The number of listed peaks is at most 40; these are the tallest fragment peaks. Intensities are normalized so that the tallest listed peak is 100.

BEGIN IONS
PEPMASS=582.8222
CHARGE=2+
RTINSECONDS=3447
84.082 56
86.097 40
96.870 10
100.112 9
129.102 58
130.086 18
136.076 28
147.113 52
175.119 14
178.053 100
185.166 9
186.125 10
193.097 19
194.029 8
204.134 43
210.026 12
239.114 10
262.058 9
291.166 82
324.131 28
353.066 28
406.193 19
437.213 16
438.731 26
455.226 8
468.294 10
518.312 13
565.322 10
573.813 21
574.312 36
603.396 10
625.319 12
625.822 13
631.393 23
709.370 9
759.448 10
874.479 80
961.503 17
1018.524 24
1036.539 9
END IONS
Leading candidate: RVVYIQDSGK
Assignment confidence: near certain
Modified residues: none
Precursor mass error: -0.0 ppm
Share of listed intensity explained: 63%
Backbone bonds with an ion: 6 of 9
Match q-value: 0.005
Species: Saccharomyces cerevisiae
Neutral mass: 1163.630 Da
Order taken from the database: R1-Y4
Annotated peaks:
m/z 84.082: K-NH3 immonium
m/z 86.097: L/I immonium
m/z 129.102: y1-H2O
m/z 130.086: y1-NH3
m/z 136.076: Y immonium
m/z 147.113: y1
m/z 186.125: y2-H2O
m/z 204.134: y2
m/z 291.166: y3
m/z 406.193: y4
m/z 518.312: b4
m/z 573.813: precursor-H2O++
m/z 574.312: precursor-NH3++
m/z 603.396: a5
m/z 631.393: b5
m/z 759.448: b6
m/z 874.479: b7
m/z 961.503: b8
m/z 1018.524: b9

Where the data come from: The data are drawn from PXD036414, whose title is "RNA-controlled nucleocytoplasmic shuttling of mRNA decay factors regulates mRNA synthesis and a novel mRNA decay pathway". The sample was prepared from Saccharomyces cerevisiae. Experimental condition: treatment: anti-FLAG pull-down (bait Xrn1-FLAG); extract: SDS-PAGE in-gel tryptic digest. The protease here was trypsin. Setup: Q Exactive, HCD.